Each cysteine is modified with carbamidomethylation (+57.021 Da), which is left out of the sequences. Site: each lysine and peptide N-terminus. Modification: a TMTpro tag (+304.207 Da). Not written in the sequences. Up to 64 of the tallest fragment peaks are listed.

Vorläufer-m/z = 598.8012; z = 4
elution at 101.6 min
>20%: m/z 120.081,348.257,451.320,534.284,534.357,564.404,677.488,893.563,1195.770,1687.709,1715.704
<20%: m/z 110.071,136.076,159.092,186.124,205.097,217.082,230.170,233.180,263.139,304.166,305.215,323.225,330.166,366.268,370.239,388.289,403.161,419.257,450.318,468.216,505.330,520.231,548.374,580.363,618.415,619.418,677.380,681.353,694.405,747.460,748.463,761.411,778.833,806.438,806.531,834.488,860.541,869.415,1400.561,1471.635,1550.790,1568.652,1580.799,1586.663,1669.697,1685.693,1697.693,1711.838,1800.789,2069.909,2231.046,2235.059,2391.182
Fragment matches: none
Putative IDs: unknown
Measured neutral mass: 2391.176 Da

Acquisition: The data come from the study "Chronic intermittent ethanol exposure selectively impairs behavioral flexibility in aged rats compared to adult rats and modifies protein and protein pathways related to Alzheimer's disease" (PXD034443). The sample comes from Rattus norvegicus. Proteolysis was carried out with trypsin. Instrument of acquisition: Q Exactive HF.